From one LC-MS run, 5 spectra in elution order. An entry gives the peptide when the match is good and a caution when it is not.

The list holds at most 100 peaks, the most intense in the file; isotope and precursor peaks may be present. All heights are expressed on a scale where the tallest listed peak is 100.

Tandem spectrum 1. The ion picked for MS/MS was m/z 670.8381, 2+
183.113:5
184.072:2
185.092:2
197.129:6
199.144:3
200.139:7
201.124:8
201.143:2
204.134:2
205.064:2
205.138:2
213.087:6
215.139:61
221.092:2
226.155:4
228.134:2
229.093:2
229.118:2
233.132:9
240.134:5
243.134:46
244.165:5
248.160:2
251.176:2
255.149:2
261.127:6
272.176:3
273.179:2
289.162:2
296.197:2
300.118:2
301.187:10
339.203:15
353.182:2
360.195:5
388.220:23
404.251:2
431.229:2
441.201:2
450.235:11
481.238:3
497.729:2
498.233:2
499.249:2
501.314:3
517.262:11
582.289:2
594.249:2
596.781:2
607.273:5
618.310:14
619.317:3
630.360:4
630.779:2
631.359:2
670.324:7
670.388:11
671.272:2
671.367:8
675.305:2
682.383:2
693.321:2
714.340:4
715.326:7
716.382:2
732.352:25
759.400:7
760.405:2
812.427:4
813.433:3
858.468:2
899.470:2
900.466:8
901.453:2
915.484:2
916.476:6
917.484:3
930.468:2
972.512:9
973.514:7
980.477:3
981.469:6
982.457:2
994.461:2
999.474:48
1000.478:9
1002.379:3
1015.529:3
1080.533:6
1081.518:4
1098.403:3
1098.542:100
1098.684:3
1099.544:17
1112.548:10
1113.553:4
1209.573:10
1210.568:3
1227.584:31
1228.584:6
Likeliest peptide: IEVN[-17.0265]GLNTESGPK
Probability: 0.70
Matched peaks: 200.14 int. LN-CO, 201.12 int. EV-CO, 201.14 int. LN-CO isotope, 215.14 a(2), 226.16 y(2)-H2O, 228.13 int. LN, 229.12 int. EV, 243.13 b(2), 244.17 y(2), 301.19 y(3), 388.22 y(4), 499.25 y(5)-H2O, 517.26 y(5), 618.31 y(6), 619.32 y(6) isotope, 714.34 y(7)-H2O, 715.33 y(7)-NH3, 732.35 y(7), 981.47 y(10)-H2O, 982.46 y(10)-NH3, 999.47 y(10), 1000.48 y(10) isotope, 1080.53 y(11)-H2O, 1081.52 y(11)-NH3, 1098.54 y(11), 1099.54 y(11) isotope, 1209.57 y(12)-H2O, 1210.57 y(12)-H2O isotope, 1227.58 y(12), 1228.58 y(12) isotope

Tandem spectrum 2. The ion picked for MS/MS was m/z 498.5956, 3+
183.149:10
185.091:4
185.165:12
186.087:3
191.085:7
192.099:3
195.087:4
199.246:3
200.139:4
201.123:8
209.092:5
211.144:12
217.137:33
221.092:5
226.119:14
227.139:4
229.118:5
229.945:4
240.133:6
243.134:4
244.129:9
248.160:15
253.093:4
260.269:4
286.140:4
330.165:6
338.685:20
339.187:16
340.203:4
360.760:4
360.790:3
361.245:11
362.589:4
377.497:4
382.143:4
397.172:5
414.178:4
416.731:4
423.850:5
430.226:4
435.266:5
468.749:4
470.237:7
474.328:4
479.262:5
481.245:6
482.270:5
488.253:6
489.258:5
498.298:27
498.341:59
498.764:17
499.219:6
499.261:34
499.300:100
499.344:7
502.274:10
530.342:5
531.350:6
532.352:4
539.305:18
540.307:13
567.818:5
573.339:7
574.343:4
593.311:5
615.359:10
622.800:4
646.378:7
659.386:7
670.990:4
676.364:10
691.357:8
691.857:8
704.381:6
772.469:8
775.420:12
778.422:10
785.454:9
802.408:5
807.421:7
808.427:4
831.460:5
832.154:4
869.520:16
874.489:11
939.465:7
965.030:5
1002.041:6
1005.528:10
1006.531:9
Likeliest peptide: MIDKMVEDGILTK selected as M+1
Probability: 0.99
Explained intensity: 16%; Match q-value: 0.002; Taxon: Chlorobaculum tepidum
Matched peaks: 217.14 a(2), 248.16 y(2), 286.14 int. DGI, 361.25 y(3), 474.33 y(4), 488.25 b(4), 531.35 y(5), 532.35 y(5) isotope, 646.38 y(6), 775.42 y(7), 874.49 y(8), 1005.53 y(9), 1006.53 y(9) isotope

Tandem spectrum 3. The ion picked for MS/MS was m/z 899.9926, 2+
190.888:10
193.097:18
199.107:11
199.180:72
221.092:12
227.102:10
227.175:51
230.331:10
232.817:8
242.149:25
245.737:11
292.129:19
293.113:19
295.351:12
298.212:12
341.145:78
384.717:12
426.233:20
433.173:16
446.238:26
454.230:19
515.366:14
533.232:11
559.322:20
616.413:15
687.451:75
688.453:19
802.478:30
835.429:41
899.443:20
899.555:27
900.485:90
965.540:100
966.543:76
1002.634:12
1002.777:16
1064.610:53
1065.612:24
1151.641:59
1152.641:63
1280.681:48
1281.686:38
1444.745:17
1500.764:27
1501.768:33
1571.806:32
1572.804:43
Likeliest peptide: ILAGYESVYDATVIKR selected as M+1
Probability: 0.99
Explained intensity: 66%; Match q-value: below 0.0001; Taxon: Chlorobaculum tepidum
Matched peaks: 193.10 int. GY-CO, 199.18 a(2), 221.09 int. GY, 227.18 b(2), 242.15 int. LAG, 292.13 int. AGY, 293.11 int. YE, 298.21 b(3), 515.37 y(4), 616.41 y(5), 687.45 y(6), 688.45 y(6) isotope, 802.48 y(7), 965.54 y(8), 966.54 y(8) isotope, 1064.61 y(9), 1065.61 y(9) isotope, 1151.64 y(10), 1152.64 y(10) isotope, 1280.68 y(11), 1281.69 y(11) isotope, 1500.76 y(13), 1501.77 y(13) isotope, 1571.81 y(14), 1572.80 y(14) isotope

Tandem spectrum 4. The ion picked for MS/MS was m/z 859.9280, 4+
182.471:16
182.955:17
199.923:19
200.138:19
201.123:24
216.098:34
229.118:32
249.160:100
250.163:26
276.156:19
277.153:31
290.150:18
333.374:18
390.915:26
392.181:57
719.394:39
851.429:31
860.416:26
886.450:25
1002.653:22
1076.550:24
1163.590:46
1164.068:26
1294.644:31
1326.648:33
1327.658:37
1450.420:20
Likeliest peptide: LYDLSQELFSGRNPM[+15.9949]EVLYSNDKTQTLEK selected as M+2
Probability: 0.80
Competing matches: LYDLSQELFSGRN[+0.9840]PM[+15.9949]EVLYSNDKTQTLEK selected as M+1 0.05
The extra dalton could be deamidation or an isotope peak.
Taxon: Chlorobaculum tepidum
Matched peaks, taking the likeliest candidate: 201.12 int. LS, 216.10 int. SQ, 229.12 int. DL, 249.16 a(2), 250.16 a(2) isotope, 276.16 y(2), 277.15 b(2), 392.18 b(3), 719.39 y(6), 1076.55 y(9), 1163.59 y(10), 1326.65 y(11), 1327.66 y(11) isotope

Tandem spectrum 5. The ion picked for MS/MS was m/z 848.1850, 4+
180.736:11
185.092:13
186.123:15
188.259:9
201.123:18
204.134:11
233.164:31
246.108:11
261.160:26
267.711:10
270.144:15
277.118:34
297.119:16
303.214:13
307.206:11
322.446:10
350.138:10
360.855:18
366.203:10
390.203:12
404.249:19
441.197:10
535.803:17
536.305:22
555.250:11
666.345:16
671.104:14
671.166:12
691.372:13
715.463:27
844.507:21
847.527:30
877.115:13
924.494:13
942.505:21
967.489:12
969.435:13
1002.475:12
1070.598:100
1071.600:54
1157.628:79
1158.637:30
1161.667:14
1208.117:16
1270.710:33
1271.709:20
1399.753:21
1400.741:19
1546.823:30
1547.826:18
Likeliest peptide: TGSSLLDDGKPVDELDSLFELSPEEWLLRK selected as M+1
Probability: 0.90
Explained intensity: 66%; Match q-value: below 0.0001; Taxon: Chlorobaculum tepidum
Matched peaks: 185.09 int. SP, 186.12 int. GK, 201.12 int. SL, 233.16 int. LF-CO, 246.11 b(3), 261.16 int. LF, 277.12 int. FE, 303.21 y(2), 390.20 int. LFE, 441.20 int. PVDE, 535.80 y(8) 2+, 536.31 y(8) 2+ isotope, 691.37 y(11)-H2O 2+, 715.46 y(5), 844.51 y(6), 1070.60 y(8), 1071.60 y(8) isotope, 1157.63 y(9), 1158.64 y(9) isotope, 1208.12 y(20) 2+, 1270.71 y(10), 1271.71 y(10) isotope, 1399.75 y(11), 1546.82 y(12), 1547.83 y(12) isotope

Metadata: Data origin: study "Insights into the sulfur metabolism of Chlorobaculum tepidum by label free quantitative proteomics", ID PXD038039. Species of origin: Chlorobaculum tepidum TLS. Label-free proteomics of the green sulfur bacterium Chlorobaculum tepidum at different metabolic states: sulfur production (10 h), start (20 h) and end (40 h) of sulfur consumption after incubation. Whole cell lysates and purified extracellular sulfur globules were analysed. The sample: material: whole cell lysate; time: 40 hours post incubation. Protein digestion was performed with trypsin. The data were collected using HCD fragmentation.